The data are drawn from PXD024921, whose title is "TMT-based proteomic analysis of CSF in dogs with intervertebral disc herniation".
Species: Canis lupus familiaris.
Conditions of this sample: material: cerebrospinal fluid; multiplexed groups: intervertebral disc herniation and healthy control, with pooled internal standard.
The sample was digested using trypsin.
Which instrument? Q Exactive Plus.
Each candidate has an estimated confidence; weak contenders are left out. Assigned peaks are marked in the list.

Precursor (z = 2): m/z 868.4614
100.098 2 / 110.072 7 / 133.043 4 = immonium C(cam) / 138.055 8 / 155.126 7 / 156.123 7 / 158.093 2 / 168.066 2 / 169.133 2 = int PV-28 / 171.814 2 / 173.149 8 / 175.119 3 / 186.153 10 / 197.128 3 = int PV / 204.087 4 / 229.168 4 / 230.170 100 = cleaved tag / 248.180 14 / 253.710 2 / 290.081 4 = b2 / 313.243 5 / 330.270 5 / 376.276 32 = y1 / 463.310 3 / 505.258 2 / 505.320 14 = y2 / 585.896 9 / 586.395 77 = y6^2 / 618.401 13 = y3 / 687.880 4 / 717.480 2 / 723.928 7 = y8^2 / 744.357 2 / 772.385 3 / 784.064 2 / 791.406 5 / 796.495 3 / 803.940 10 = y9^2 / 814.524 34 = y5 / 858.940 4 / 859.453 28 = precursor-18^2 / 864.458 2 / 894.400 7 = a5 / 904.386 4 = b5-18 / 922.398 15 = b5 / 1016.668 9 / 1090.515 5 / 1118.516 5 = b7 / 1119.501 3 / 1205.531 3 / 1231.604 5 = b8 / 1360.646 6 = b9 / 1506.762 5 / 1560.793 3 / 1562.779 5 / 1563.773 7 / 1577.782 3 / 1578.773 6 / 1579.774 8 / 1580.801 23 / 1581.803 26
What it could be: {"EC[Carbamidomethyl]C[Carbamidomethyl]DK[TMT6plex]PVLEK[TMT6plex]": "99%"}
Elemental formula: C68[13C]8H128N16[15N]2O23S2; Monoisotopic mass: 1734.9050 Da; Share of listed intensity explained: 61%; Backbone bonds with an ion: 7 of 9; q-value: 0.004; Protein's organism: Canis lupus; Residues the ladder does not order: C3-D4, P6-V7